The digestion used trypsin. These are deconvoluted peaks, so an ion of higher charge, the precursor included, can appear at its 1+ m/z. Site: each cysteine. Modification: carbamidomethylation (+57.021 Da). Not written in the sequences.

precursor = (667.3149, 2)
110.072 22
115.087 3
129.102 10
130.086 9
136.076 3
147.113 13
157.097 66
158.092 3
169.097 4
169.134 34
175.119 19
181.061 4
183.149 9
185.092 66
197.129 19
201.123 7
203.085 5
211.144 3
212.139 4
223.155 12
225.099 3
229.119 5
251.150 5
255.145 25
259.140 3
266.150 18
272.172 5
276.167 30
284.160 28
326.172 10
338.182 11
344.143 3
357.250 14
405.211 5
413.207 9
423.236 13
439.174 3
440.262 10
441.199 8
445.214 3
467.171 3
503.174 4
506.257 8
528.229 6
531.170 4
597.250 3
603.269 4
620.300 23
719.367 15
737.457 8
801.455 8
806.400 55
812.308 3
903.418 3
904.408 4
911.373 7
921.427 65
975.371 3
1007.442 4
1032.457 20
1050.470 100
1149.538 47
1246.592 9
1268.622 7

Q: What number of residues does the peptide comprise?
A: The peptide is 12 residues long.

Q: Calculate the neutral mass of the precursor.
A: 1332.615 Da, from (m/z − 1.00728) × 2.

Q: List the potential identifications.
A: SPVEDSVNTETR
Estimated confidence: firm, 99%

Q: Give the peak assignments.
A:
175.12 y(1)
276.17 y(2)
405.21 y(3)
506.26 y(4)
620.30 y(5)
719.37 y(6)
806.40 y(7)
921.43 y(8)
1050.47 y(9)
1149.54 y(10)
1246.59 y(11)
185.09 b(2)
284.16 b(3)
413.21 b(4)
528.23 b(5)
158.09 y(1)-NH3
259.14 y(2)-NH3
603.27 y(5)-NH3
903.42 y(8)-H2O
904.41 y(8)-NH3
1032.46 y(9)-H2O
266.15 b(3)-H2O
597.25 b(6)-H2O
157.10 a(2)
169.13 internal-PV-CO
197.13 internal-PV
201.12 internal-VE-CO
229.12 internal-VE
326.17 internal-PVE
344.14 internal-VED
441.20 internal-PVED

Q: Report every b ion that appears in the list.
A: b2, b3, b4 and b5.

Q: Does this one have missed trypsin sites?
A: No missed cleavages.

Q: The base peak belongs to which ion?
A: m/z 1050.470 is due to y(9), that is, the last 9 residues (EDSVNTETR), charge 1+.